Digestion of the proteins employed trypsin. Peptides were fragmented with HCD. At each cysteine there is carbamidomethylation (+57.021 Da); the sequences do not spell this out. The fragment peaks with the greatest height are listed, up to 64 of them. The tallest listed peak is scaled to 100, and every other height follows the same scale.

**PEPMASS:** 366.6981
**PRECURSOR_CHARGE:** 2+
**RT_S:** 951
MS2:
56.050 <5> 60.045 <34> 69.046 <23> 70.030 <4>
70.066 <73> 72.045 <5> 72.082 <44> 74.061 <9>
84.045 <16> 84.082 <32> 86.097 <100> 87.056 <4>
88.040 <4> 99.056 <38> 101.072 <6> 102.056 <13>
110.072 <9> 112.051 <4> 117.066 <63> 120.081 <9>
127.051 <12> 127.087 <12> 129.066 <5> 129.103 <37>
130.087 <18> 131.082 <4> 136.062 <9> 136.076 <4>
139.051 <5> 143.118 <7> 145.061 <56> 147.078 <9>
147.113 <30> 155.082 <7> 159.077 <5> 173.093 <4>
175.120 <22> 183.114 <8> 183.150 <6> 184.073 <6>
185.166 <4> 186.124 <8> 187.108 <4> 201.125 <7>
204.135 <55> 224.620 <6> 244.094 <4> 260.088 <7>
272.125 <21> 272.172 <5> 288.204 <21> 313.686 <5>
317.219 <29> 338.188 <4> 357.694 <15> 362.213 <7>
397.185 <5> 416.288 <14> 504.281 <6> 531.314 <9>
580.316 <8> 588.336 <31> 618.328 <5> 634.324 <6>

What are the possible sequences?
1. GSGDVLGK (confident, 99%)

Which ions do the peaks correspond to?
147.11 y1
204.14 y2
317.22 y3
416.29 y4
531.31 y5
588.34 y6
338.19 y7++
145.06 b2
129.10 y1-H2O
130.09 y1-NH3
186.12 y2-H2O
187.11 y2-NH3
127.05 b2-H2O
184.07 b3-H2O
117.07 a2
357.69 precursor-H2O++
260.09 internal SGD
272.13 internal GDV
60.05 immonium S
72.08 immonium V
84.08 immonium K-NH3
86.10 immonium L/I
88.04 immonium D

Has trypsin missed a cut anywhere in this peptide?
Zero.

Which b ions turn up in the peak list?
b2.

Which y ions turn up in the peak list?
y1, y2, y3, y4, y5, y6 and y7.

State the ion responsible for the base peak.
The peak at m/z 86.097 is immonium L/I: the immonium ion of leucine or isoleucine.